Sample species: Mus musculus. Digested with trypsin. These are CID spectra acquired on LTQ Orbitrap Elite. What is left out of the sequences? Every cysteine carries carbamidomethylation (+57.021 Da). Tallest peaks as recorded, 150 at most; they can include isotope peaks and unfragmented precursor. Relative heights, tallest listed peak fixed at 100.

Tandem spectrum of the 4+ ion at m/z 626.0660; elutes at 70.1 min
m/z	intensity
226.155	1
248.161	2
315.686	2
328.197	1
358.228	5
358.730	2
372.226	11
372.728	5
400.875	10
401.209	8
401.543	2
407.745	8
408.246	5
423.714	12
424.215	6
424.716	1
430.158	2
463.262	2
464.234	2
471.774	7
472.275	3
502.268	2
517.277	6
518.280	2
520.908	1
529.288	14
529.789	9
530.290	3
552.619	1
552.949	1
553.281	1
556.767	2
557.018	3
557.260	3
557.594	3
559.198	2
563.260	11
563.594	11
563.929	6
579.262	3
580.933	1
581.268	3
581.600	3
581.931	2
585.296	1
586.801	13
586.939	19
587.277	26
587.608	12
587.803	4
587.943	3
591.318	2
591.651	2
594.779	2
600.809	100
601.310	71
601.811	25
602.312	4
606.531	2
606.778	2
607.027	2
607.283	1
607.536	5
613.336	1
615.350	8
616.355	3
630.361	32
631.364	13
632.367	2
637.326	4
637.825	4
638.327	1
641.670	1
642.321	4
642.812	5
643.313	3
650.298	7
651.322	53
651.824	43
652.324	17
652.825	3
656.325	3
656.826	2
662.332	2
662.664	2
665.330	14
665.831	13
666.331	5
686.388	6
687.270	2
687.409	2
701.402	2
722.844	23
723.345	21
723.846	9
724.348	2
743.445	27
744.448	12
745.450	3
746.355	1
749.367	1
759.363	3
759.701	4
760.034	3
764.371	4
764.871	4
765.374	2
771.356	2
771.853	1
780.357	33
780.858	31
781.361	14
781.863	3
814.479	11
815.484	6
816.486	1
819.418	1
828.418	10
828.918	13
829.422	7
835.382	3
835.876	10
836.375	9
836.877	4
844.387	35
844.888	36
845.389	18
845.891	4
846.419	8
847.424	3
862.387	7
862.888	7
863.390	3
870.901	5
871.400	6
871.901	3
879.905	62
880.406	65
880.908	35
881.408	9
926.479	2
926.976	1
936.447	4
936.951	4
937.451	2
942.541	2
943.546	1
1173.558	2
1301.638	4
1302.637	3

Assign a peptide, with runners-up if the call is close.
KPYQLIAQDN(+0.98)EPEKPVADSETK [0.98]

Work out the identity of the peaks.
226.155 is b2+; 248.161 is y2+; 315.686 is b5++; 372.226 is b6++; 372.728 is b6++ iso1; 400.875 is y11+++; 401.209 is y11+++ iso1; 401.543 is y11+++ iso2; 407.745 is b7++; 408.246 is b7++ iso1; 423.714 is y8++; 424.215 is y8++ iso1; 424.716 is y8++ iso2; 430.158 is internal AQDN(+0.98); 463.262 is b8-NH3++; 464.234 is y4+; 471.774 is b8++; 472.275 is b8++ iso1; 502.268 is internal PYQL; 517.277 is b4+; 518.280 is b4+ iso1; 529.288 is b9++; 529.789 is b9++ iso1; 530.290 is b9++ iso2; 552.619 is b14+++; 552.949 is b14+++ iso1; 553.281 is b14+++ iso2; 563.260 is y15+++; 563.594 is y15+++ iso1; 563.929 is y15+++ iso2; 579.262 is y5+; 586.801 is b10++; 586.939 is y16+++; 587.277 is y16+++ iso1; 587.608 is y16+++ iso2; 587.943 is y16+++ iso3; 600.809 is y11++; 601.310 is y11++ iso1; 601.811 is y11++ iso2; 602.312 is y11++ iso3; 613.336 is b5-NH3+; 615.350 is internal PYQLI; 616.355 is internal PYQLI iso1; 630.361 is b5+; 631.364 is b5+ iso1; 632.367 is b5+ iso2; 641.670 is b17+++; 642.321 is b11-H2O++; 642.812 is b11-NH3++; 643.313 is b11-NH3++ iso1; 650.298 is y6+; 651.322 is b11++; 651.824 is b11++ iso1; 652.324 is b11++ iso2; 652.825 is b11++ iso3; 656.325 is y12-H2O++; 656.826 is y12-H2O++ iso1; 662.332 is y18+++; 662.664 is y18+++ iso1; 665.330 is y12++; 665.831 is y12++ iso1; 666.331 is y12++ iso2; 686.388 is internal PYQLIA; 722.844 is y13++; 723.345 is y13++ iso1; 723.846 is y13++ iso2; 724.348 is y13++ iso3; 743.445 is b6+; 744.448 is b6+ iso1; 745.450 is b6+ iso2; 749.367 is y7+; 759.363 is y20+++; 759.701 is y20+++ iso1; 760.034 is y20+++ iso2; 764.371 is b13++; 764.871 is b13++ iso1; 765.374 is b13++ iso2; 771.356 is y14-H2O++; 771.853 is y14-H2O++ iso1; 780.357 is y14++; 780.858 is y14++ iso1; 781.361 is y14++ iso2; 781.863 is y14++ iso3; 814.479 is b7+; 815.484 is b7+ iso1; 816.486 is b7+ iso2; 819.418 is b14-H2O++; 828.418 is b14++; 828.918 is b14++ iso1; 829.422 is b14++ iso2; 835.382 is y15-H2O++; 835.876 is y15-NH3++; 836.375 is y15-NH3++ iso1; 836.877 is y15-NH3++ iso2; 844.387 is y15++; 844.888 is y15++ iso1; 845.389 is y15++ iso2; 845.891 is y15++ iso3; 846.419 is y8+; 847.424 is y8+ iso1; 870.901 is y16-H2O++; 871.400 is y16-NH3++; 871.901 is y16-NH3++ iso1; 879.905 is y16++; 880.406 is y16++ iso1; 880.908 is y16++ iso2; 881.408 is y16++ iso3; 926.479 is b16++; 926.976 is b16++ iso1; 936.447 is y17++; 936.951 is y17++ iso1; 937.451 is y17++ iso2; 942.541 is b8+; 943.546 is b8+ iso1; 1301.638 is b11+; 1302.637 is b11+ iso1